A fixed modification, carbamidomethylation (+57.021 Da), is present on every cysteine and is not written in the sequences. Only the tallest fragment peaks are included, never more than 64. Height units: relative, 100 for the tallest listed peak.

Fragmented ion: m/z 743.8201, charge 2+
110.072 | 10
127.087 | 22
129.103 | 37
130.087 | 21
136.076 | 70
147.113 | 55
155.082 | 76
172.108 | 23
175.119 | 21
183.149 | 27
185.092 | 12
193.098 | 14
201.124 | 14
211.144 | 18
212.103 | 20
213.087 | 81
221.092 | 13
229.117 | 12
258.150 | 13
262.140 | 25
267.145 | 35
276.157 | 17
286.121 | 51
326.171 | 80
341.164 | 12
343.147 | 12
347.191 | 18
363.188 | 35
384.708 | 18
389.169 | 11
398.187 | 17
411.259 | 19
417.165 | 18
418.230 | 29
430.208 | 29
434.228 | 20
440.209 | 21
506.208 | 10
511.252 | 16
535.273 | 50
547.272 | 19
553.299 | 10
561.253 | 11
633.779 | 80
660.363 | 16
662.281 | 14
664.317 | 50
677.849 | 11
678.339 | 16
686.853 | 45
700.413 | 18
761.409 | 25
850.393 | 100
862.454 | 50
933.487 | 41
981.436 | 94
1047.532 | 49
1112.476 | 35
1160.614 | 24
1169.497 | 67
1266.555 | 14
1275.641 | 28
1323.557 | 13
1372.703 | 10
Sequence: YGPGMMWETATDK
Probability correct: 0.99
Also possible: n/a
Chemical formula: C65H95N15O21S2
Monoisotopic mass: 1485.6268 Da
Explained intensity: 51%
Cleavages seen: 11 of 12
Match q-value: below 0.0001
Protein match: Adrenodoxin reductase (FRAAL2849, Q0RLW0)
Order taken from the database: Y1-G2
Ion assignments: {"127.087": "internal GP-CO", "129.103": "y1-H2O", "130.087": "y1-NH3", "136.076": "imm Y", "147.113": "y1", "155.082": "internal GP", "193.098": "a2", "212.103": "internal GPG", "221.092": "b2", "262.140": "y2", "286.121": "internal PGM", "363.188": "y3", "389.169": "internal TATD", "417.165": "internal PGMM", "434.228": "y4", "506.208": "b5", "535.273": "y5", "633.779": "y11++", "664.317": "y6", "850.393": "y7", "981.436": "y8", "1112.476": "y9", "1169.497": "y10", "1266.555": "y11"}
Likely also present: LPDLNATTIEAAEK/2 at m/z 743.39, with b2 211.144, y2 276.157, b3 326.171, y3 347.191, y4 418.230, y5 547.272, b5 553.299, y7 761.409, y8 862.454, y9 933.487, y10 1047.532, y11 1160.614, y12 1275.641, y13 1372.703

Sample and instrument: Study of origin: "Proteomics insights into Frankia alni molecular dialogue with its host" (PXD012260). The biological material was derived from Frankia alni ACN14a. Proteomic profiling of the nitrogen-fixing actinobacterium Frankia alni ACN14a to define proteins involved in its molecular dialogue with its actinorhizal plant host. Sample details: strain: ACN14a. Digestion enzyme: trypsin. Instrument used: Q Exactive.